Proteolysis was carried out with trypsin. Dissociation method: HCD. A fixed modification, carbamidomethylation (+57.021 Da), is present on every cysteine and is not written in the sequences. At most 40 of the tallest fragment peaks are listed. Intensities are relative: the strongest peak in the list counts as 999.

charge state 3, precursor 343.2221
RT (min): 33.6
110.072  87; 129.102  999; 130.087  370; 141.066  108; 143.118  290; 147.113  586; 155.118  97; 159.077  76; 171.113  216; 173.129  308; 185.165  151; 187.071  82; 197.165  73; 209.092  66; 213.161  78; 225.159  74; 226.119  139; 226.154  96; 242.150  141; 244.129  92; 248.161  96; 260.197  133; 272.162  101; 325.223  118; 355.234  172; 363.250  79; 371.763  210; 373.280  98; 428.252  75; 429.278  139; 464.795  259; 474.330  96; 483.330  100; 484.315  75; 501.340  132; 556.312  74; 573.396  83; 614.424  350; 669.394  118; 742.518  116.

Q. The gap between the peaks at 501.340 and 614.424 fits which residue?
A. Observed 113.084, residue mass 113.084, matched to leucine or isoleucine (L/I).

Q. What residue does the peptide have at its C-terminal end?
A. It is lysine (K).

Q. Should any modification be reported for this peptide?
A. Modifications to report: none.

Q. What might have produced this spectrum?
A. VADKIQLIK (0.99)

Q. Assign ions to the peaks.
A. 129.102: y1-H2O, 130.087: y1-NH3, 143.118: a2, 147.113: y1, 159.077: AD-CO internal, 171.113: b2, 187.071: AD internal, 242.150: IQ internal, 244.129: DK internal, 260.197: y2, 355.234: IQL internal, 363.250: y6-NH3++, 371.763: y6++, 373.280: y3, 428.252: ADKI internal, 429.278: y7++, 464.795: y8++, 483.330: y4-H2O, 484.315: y4-NH3, 501.340: y4, 614.424: y5, 742.518: y6

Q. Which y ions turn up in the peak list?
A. y1, y2, y3, y4, y5, y6, y7 and y8.